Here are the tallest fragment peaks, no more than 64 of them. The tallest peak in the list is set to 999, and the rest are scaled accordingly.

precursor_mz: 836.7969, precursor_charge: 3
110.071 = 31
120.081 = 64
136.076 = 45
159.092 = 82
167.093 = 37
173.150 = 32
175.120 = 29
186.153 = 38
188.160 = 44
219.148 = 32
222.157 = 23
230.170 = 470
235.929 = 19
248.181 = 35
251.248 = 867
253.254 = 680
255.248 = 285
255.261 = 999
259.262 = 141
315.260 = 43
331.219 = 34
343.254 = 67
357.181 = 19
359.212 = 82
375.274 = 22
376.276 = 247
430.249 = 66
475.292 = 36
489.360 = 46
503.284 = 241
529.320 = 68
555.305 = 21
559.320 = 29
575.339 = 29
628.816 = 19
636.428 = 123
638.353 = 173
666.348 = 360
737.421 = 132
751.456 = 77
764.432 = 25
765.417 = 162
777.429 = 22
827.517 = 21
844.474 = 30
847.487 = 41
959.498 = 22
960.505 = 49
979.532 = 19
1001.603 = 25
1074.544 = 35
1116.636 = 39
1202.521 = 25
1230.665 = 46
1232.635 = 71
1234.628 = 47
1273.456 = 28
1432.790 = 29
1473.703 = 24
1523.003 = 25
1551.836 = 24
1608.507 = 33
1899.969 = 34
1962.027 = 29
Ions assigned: imm F = 120.081, imm W = 159.092, tag ion = 230.170, a_1 = 331.219, b_1 = 359.212, y_1 = 376.276, b_2 = 430.249, y_2 = 489.360, b_3 = 529.320, y_3 = 636.428, y_4 = 751.456, b_9++ = 765.417, y_5-H2O = 847.487, y_6 = 979.532, b_5 = 1001.603, b_6 = 1116.636, b_7 = 1230.665, y_12-H2O = 1962.027
Top candidate: (+229.16)-EAVK(+229.16)DDNWLNNDFIK(+229.16)
Estimated probability: 99%
Modifications: a TMT 6/10/11-plex tag on the N-terminus, a TMT 6/10/11-plex tag on K4 and a TMT 6/10/11-plex tag on K15 | Chemical formula: C105[13C]12H181N24[15N]3O33 | Theoretical neutral mass: 2507.3629 Da | Precursor error: +2.4 ppm | Backbone bonds with an ion: 11 of 14 | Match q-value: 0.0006 | Source protein: Malate dehydrogenase (MGAL_10B049307, Q3S892) | Location: 211-225 | Taxon: Mytilus galloprovincialis | Residues the ladder does not order: K4-D5, W8-L9

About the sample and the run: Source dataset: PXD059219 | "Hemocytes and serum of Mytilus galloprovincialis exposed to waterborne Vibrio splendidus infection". This one is from Mytilus galloprovincialis. Conditions of this sample: run type: fraction series; material: hemocytes; tmt mix: 5 control and 5 Vibrio splendidus infected pools; fraction: high pH fraction 5. The sample was digested using trypsin. MS instrument: LTQ Orbitrap Elite.